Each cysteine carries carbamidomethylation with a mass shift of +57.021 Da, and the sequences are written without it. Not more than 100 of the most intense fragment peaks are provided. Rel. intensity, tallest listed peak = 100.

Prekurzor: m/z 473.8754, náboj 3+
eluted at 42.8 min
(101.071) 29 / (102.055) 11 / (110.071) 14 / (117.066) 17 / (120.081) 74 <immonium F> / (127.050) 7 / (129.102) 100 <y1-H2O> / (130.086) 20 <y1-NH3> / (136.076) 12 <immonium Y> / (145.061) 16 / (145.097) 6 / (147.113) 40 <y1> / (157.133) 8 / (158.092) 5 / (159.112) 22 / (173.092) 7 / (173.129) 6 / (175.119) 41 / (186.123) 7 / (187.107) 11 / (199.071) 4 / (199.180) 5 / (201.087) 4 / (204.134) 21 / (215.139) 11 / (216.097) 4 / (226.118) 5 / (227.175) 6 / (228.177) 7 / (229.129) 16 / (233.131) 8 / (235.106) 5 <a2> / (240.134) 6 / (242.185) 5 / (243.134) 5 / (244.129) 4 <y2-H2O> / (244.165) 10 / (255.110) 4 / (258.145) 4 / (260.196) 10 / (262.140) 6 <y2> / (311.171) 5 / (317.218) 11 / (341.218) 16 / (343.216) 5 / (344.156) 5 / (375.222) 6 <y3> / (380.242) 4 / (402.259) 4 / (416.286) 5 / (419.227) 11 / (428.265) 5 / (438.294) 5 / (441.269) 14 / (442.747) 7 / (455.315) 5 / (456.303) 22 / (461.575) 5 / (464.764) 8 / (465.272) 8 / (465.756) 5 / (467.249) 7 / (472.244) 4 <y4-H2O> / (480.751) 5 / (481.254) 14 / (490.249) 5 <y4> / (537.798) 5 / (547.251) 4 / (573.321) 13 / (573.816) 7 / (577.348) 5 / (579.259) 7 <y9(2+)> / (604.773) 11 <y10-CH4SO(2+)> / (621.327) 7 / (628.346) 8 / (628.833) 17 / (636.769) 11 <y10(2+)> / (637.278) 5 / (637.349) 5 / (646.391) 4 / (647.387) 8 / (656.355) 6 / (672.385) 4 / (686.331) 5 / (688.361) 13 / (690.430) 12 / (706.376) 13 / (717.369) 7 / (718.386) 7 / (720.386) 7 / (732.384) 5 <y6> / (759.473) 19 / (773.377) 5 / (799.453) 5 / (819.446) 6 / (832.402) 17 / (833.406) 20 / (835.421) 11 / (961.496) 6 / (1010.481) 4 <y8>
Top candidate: FDM[Oxidation]DYNKDIDK
Conf.: near certain
Mods: oxidation on M3; Elemental formula: C61H90N14O23S; Calculated monoisotopic mass: 1418.6024 Da; Error: +1.4 ppm; Share of listed intensity explained: 29%; Bond coverage: 8 of 10; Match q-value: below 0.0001; Source protein: Na(+)-translocating NADH-quinone reductase subunit F (nqrF, A0A415AR00); Location: 175-185; Protein's organism: Bacteroides intestinalis; Neutral mass: 1418.604 Da; Residues whose order the peaks leave open: D4-Y5, N6-K7

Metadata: The proteins underwent trypsin digestion. Mass spectrometer: Orbitrap Exploris 480. Fragmentation method: HCD.